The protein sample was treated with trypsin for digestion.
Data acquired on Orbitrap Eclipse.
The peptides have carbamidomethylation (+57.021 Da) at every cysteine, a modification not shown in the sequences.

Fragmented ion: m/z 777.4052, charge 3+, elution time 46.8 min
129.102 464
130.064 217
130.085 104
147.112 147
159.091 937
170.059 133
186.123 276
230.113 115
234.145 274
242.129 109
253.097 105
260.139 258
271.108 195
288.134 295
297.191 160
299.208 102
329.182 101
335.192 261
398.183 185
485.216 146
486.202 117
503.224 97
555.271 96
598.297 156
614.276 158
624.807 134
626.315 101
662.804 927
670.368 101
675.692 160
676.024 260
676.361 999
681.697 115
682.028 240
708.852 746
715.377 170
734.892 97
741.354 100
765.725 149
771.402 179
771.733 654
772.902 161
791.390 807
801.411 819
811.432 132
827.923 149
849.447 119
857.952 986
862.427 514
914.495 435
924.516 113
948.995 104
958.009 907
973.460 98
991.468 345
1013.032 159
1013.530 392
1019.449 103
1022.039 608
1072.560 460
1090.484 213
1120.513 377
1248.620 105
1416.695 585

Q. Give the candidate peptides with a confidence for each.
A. WTQSLLGKPAKEEAN(deam)GGNLTSK [99%]

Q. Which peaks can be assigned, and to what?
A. 129.102 y1-H2O, 130.085 y1-NH3, 147.112 y1, 159.091 immonium W, 186.123 internal-GK, 230.113 internal-TQ, 234.145 y2, 260.139 a2, 288.134 b2, 297.191 internal-KPA, 299.208 internal-LGK, 329.182 internal-QSL, 335.192 y3, 398.183 b3-H2O, 485.216 b4-H2O, 486.202 b4-NH3, 503.224 b4, 598.297 b5-H2O, 624.807 y12^2, 626.315 internal-PAKEEA, 670.368 b12^2, 676.361 y7, 681.697 y20^3, 682.028 y20^3+i, 708.852 y14^2, 715.377 y21^3, 734.892 b13^2, 771.402 p-H2O^3, 771.733 p-NH3^3, 772.902 y15^2, 791.390 y8, 801.411 y16^2, 827.923 b15^2, 857.952 y17^2, 862.427 y9, 958.009 y19^2, 973.460 y10-H2O, 991.468 y10, 1013.032 y20-H2O^2, 1013.530 y20-NH3^2, 1022.039 y20^2, 1072.560 y21^2, 1120.513 y11, 1416.695 y14